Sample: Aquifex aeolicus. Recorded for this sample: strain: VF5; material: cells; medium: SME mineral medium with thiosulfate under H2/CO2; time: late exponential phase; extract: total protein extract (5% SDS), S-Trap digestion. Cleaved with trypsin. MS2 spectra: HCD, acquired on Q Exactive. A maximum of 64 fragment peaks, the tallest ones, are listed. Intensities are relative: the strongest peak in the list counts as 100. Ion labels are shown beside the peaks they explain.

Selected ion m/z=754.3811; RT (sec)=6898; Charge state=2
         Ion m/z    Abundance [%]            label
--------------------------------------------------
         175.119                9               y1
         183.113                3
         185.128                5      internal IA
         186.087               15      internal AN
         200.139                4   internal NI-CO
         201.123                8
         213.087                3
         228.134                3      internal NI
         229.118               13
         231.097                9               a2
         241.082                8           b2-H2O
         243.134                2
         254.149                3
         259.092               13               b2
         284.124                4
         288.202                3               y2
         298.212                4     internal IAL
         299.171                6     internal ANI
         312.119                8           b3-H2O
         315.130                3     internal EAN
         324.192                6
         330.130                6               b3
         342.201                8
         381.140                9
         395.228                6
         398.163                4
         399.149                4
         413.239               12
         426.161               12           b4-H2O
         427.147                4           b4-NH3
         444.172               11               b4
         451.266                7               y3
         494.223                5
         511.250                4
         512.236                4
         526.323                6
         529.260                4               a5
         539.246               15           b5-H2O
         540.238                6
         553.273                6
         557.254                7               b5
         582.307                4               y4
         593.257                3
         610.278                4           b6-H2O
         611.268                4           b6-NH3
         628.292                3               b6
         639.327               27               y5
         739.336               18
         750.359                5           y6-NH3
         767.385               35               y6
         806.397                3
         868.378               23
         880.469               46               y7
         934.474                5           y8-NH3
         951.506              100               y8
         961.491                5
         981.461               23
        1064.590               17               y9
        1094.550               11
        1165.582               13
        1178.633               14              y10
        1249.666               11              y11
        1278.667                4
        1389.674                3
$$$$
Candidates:
1) EEANIALQGMYLR	99%
Calculated mass: 1506.7501 Da | Precursor error: -1.6 ppm | Matched intensity: 66% | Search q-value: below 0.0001 | Protein match: Beta sliding clamp (dnaN, O67725) | Protein positions: 146-158 | Taxon: Aquifex aeolicus | Precursor neutral mass: 1506.748 Da | Order not fixed by the main ion series: none